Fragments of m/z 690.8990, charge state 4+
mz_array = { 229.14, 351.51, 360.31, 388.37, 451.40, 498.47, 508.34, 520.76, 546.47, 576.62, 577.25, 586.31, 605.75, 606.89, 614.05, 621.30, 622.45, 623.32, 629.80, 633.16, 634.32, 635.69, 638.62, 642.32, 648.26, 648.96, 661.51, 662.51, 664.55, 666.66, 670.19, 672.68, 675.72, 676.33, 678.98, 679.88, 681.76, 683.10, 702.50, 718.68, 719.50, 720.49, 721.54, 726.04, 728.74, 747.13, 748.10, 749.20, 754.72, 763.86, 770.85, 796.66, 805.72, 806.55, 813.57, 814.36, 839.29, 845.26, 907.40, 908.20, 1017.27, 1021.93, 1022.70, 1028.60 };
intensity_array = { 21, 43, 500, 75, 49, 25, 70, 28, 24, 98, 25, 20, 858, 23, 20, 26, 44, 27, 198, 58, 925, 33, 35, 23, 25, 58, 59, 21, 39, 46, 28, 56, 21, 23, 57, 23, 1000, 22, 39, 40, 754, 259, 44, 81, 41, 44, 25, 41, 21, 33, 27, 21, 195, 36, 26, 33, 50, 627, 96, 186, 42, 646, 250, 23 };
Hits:
1. VEPFLPGHYEVLDLK[+304.2071]PNGK[+304.2071]	99%
Precursor mass error: +5.8 ppm | Intensity explained: 52% | Backbone bonds with an ion: 7 of 18 | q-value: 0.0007
Assigned peaks: 451.40: y1 +K[+304.2071]; 508.34: y2 +G; 622.45: y3 +N; 719.50: y4 +P; 360.31: y4(2+); 726.04: y14(3+); 845.26: y17(3+) +PFL; 229.14: b2 +VE; 586.31: b5 +PFL; 805.72: b14(2+); 1021.93: b15(2+) +K[+304.2071]; 681.76: b15(3+); 576.62: y5(2+) or b10-H2O(2+); 720.49: y4 13C

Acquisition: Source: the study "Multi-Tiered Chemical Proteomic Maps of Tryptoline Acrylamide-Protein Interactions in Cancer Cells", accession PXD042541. Biological source: Homo sapiens. Conditions of this sample: strain: Ramos; material: cells. Digestion protease: trypsin. Fragmentation technique: CID. Fragment masses are of low resolution, good to about 0.5 m/z.